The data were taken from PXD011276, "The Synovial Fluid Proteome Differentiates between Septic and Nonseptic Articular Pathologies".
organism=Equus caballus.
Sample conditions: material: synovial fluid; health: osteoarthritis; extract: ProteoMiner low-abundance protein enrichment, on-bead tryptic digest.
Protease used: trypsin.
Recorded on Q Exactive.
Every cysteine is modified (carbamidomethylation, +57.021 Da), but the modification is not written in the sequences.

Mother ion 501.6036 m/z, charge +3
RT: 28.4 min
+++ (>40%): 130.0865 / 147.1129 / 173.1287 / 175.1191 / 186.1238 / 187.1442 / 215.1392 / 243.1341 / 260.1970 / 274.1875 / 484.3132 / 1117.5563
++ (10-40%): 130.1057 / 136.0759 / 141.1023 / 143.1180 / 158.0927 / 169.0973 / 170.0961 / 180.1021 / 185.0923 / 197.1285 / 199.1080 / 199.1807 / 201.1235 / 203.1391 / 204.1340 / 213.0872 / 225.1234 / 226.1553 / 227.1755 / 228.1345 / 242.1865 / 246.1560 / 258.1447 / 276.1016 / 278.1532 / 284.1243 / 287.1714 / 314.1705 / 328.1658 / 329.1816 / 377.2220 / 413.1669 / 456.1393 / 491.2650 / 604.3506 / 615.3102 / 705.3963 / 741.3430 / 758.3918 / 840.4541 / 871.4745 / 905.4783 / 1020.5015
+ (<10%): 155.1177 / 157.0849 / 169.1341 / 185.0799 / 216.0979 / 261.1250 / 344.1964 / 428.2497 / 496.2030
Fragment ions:
  147.1129 y1
  278.1532 y2
  377.2220 y3
  491.2650 y4
  604.3506 y5
  705.3963 y6
  905.4783 y8
  1020.5015 y9
  1117.5563 y10
  201.1235 b2
  258.1447 b3
  130.0865 y1-NH3
  261.1250 y2-NH3
  344.1964 y6-H2O^2
  173.1287 a2
  284.1243 internal PDA
  287.1714 internal TGK
  329.1816 internal TLN
  413.1669 internal PDAE
  428.2497 internal TLNV
Best hit: VTGKPDAETLNVMK
Confidence: almost certain, 99%
Chemical formula: C64H111N17O22S
Precursor error: +5.3 ppm
Source protein: Interstitial collagenase (MMP1, Q9XSZ5)
Location: 75-88
Neutral mass: 1501.789 Da
Order not fixed by the main ion series: V1-T2, A7-E8